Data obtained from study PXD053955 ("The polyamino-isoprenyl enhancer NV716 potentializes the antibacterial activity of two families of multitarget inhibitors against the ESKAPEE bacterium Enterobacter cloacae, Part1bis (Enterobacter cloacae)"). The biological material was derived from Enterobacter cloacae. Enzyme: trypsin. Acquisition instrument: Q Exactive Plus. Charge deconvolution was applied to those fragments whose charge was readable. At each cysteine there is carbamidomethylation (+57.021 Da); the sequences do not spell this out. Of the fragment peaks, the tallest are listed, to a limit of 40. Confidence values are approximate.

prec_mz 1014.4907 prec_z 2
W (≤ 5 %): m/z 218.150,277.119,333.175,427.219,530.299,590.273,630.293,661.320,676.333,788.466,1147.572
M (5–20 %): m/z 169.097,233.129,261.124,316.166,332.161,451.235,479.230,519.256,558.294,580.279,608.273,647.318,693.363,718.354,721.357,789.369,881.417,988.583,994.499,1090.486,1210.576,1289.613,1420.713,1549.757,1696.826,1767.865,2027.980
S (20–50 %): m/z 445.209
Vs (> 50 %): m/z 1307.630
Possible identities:
  YPAFEIPSEIYAQWDAK [very high, 99%]
Molecular formula: C97H134N20O28
Calculated monoisotopic mass: 2026.9676 Da
Error: -0.4 ppm
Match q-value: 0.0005
Protein: Transketolase (tkt, A0A7H8UD77)
Protein positions: 281-297
Neutral mass: 2026.967 Da
Order taken from the database: Y1-P2, S8-E9, A16-K17
Marked peaks: 218.150 y2; 333.175 y3; 519.256 y4; 647.318 y5; 718.354 y6; 881.417 y7; 994.499 y8; 1210.576 y10; 1307.630 y11; 1420.713 y12; 1549.757 y13; 1696.826 y14; 1767.865 y15; 261.124 b2; 332.161 b3; 479.230 b4; 608.273 b5; 721.357 b6; 1147.572 b10; 630.293 y5-NH3; 1289.613 y11-H2O; 233.129 a2; 451.235 a4; 580.279 a5; 693.363 a6; 2027.980 p; 169.097 int. PA; 277.119 int. FE; 316.166 int. PAF; 427.219 int. EIPS; 445.209 int. PAFE; 558.294 int. PAFEI; 661.320 int. PSEIYA